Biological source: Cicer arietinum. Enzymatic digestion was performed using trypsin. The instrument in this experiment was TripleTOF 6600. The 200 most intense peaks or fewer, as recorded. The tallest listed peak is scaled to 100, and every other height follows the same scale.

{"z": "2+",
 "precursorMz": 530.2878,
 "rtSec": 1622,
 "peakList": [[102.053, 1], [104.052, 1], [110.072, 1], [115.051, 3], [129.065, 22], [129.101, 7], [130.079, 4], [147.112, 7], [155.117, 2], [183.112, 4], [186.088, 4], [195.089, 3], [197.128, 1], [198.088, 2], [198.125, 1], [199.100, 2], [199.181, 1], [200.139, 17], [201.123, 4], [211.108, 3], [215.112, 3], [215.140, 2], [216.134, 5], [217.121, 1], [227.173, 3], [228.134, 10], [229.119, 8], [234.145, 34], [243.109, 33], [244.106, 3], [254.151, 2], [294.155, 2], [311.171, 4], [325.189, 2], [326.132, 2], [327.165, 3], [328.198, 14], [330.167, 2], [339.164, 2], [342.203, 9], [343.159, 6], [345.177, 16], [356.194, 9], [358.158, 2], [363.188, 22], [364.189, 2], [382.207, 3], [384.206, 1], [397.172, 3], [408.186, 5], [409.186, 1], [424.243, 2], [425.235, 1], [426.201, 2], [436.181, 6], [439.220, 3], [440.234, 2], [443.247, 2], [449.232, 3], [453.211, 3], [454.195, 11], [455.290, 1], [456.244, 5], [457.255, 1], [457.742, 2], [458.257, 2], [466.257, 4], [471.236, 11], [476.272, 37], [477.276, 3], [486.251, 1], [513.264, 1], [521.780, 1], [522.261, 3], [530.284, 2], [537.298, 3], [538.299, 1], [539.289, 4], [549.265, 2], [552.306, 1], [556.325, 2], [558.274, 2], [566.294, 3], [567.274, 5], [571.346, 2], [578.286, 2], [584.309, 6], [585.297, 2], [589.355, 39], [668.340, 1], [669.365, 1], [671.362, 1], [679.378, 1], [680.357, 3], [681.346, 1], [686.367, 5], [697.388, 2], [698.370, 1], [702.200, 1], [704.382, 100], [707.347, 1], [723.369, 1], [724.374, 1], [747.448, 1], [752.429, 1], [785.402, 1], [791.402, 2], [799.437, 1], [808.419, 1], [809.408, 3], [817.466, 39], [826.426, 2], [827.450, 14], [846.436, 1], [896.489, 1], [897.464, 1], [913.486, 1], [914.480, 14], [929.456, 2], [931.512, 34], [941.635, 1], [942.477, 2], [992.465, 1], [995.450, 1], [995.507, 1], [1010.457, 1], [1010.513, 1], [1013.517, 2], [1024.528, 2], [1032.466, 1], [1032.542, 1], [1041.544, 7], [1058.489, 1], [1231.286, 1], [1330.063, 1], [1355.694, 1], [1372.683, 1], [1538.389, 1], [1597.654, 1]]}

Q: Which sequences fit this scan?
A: GANLDILESK - confident, 99%

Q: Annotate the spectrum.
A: 147.112 is y1, 234.145 is y2, 363.188 is y3, 476.272 is y4, 589.355 is y5, 704.382 is y6, 817.466 is y7, 931.512 is y8, 466.257 is y8++, 129.065 is b2, 243.109 is b3, 356.194 is b4, 584.309 is b6, 697.388 is b7, 826.426 is b8, 129.101 is y1-H2O, 216.134 is y2-H2O, 217.121 is y2-NH3, 345.177 is y3-H2O, 458.257 is y4-H2O, 571.346 is y5-H2O, 686.367 is y6-H2O, 914.480 is y8-NH3, 457.255 is y8-H2O++, 457.742 is y8-NH3++, 339.164 is b4-NH3, 453.211 is b5-H2O, 454.195 is b5-NH3, 566.294 is b6-H2O, 567.274 is b6-NH3, 679.378 is b7-H2O, 680.357 is b7-NH3, 808.419 is b8-H2O, 809.408 is b8-NH3, 215.112 is a3, 328.198 is a4, 521.780 is precursor-NH3++, 530.284 is precursor++, 186.088 is internal AN, 199.181 is internal IL-CO, 200.139 is internal NL-CO, 201.123 is internal LD-CO, 227.173 is internal IL, 228.134 is internal NL, 229.119 is internal LD, 330.167 is internal LES, 342.203 is internal LDI, 343.159 is internal NLD, 443.247 is internal ILES, 455.290 is internal LDIL, 456.244 is internal NLDI, 364.189 is y3 isotope, 477.276 is y4 isotope